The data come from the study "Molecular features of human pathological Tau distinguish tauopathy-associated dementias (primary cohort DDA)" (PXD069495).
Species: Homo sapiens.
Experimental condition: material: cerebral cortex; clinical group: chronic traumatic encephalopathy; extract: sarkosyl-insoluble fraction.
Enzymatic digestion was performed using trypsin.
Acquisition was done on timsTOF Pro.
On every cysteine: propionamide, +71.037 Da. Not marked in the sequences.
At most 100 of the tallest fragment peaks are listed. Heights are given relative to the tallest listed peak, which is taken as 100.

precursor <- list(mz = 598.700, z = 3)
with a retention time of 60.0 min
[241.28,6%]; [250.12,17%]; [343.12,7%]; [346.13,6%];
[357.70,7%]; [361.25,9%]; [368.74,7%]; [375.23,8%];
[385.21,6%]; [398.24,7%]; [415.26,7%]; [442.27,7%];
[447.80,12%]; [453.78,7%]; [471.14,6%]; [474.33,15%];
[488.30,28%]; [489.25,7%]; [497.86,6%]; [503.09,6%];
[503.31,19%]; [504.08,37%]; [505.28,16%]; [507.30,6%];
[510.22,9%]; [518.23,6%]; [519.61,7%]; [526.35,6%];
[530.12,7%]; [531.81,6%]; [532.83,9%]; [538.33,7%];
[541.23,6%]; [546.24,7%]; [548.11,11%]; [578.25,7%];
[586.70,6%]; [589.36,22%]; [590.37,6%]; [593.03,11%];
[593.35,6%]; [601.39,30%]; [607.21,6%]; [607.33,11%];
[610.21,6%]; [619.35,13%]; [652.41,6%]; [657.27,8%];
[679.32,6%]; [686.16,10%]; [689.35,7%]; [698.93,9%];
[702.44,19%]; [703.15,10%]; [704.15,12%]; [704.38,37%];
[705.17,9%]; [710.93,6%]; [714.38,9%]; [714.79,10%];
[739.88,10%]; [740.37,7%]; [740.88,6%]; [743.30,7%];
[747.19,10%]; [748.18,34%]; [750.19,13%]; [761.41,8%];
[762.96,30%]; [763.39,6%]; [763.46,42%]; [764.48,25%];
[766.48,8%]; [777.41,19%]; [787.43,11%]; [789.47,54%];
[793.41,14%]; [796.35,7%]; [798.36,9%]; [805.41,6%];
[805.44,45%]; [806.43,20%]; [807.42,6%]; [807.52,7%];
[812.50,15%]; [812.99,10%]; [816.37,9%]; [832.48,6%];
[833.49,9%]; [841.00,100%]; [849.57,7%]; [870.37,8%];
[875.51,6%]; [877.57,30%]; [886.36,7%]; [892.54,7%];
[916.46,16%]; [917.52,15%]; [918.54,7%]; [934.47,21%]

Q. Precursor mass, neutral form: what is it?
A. That works out to 1793.078 Da: (m/z − 1.00728) × 3.

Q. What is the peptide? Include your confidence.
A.
- LGVQRPLLQSTIIVEK: confident

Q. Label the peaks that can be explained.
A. [(488.30, "y4"), (601.39, "y5"), (702.44, "y6"), (789.47, "y7"), (917.52, "y8"), (698.93, "y12^2"), (762.96, "y13^2"), (812.50, "y14^2"), (841.00, "y15^2"), (398.24, "b4"), (764.48, "b7"), (877.57, "b8"), (503.31, "b9^2"), (507.30, "y9-17^2"), (832.48, "y15-17^2"), (849.57, "a8"), (593.03, "p-17^3"), (415.26, "STII internal"), (442.27, "LLQS internal"), (763.46, "y13^2 M+1")]

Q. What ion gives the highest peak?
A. m/z 841.00 is assigned as y15^2, that is, the last 15 residues (GVQRPLLQSTIIVEK), charge 2+.

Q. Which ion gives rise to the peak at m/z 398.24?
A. You are looking at b4 at m/z 398.24, which corresponds to the first 4 residues (LGVQ), charge 1+.

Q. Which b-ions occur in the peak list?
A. b4, b7, b8 and b9.

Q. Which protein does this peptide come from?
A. Exocyst complex component 4 (EXOC4, Q96A65), residues 570 to 585.